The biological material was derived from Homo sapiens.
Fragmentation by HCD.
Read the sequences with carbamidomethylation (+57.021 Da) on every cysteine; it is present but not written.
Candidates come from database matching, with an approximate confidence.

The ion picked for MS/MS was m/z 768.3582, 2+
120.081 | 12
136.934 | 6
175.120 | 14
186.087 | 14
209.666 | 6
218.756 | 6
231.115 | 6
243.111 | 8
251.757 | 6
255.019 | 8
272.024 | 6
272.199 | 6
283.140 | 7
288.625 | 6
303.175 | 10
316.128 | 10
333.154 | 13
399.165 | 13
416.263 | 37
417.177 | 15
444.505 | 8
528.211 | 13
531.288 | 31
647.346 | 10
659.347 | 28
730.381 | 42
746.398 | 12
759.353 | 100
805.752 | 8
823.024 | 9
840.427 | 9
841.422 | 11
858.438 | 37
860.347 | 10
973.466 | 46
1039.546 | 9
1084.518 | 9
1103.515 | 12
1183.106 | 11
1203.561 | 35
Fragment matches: y1 +R (175.12), y2 +Q (303.18), y3 +I (416.26), y4 +D (531.29), y5 +Q (659.35), y6 +A (730.38), y7 +Q (858.44), y8 +D (973.47), y10 +TE (1203.56), b2 +QG (186.09), b3 +F (333.15), y7-H2O (840.43), y7-NH3 (841.42), y9-H2O (1084.52), b3-NH3 (316.13), b4-NH3 (417.18), b8-NH3 (860.35), prec-H2O++ (759.35), imm(F) (120.08)
Call: QGFTEDQAQDIQR
P(correct): 99%
Runners-up: nothing close
Elemental formula: C63H98N20O25
Calculated mass: 1534.7012 Da
Precursor mass error: +0.4 ppm
Share of listed intensity explained: 74%
Precursor neutral mass: 1534.702 Da